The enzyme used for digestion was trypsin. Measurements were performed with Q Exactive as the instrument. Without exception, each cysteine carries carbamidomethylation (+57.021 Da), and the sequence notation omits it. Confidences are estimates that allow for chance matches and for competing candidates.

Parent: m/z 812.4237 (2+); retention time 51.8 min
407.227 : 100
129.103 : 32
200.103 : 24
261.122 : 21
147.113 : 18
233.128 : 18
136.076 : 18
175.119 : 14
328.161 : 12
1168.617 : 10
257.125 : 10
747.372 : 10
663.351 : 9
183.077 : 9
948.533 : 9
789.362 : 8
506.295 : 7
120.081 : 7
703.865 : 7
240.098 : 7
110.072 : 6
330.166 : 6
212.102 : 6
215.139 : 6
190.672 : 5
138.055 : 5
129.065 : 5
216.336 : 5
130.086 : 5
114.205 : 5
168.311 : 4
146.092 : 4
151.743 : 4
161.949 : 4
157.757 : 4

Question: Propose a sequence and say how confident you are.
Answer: AQQQGYLTDIVPYK, confident

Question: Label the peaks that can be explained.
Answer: 147.113: y1 | 407.227: y3 | 506.295: y4 | 948.533: y8 | 1168.617: y10 | 200.103: b2 | 328.161: b3 | 129.103: y1-H2O | 130.086: y1-NH3 | 703.865: y12-H2O²⁺ | 183.077: b2-NH3 | 215.139: int(LT) | 233.128: int(PY-CO) | 257.125: int(QQ) | 261.122: int(PY) | 330.166: int(LTD) | 136.076: Imm-Y

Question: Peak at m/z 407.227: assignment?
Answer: mz=407.227; ion=y3; description=the last 3 residues (PYK), charge 1+

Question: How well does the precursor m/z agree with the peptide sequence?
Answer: The expected m/z is 812.4225, making the error +1.5 ppm.

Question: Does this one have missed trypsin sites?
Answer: No missed sites.

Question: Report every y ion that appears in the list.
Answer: y1, y3, y4, y8 and y10.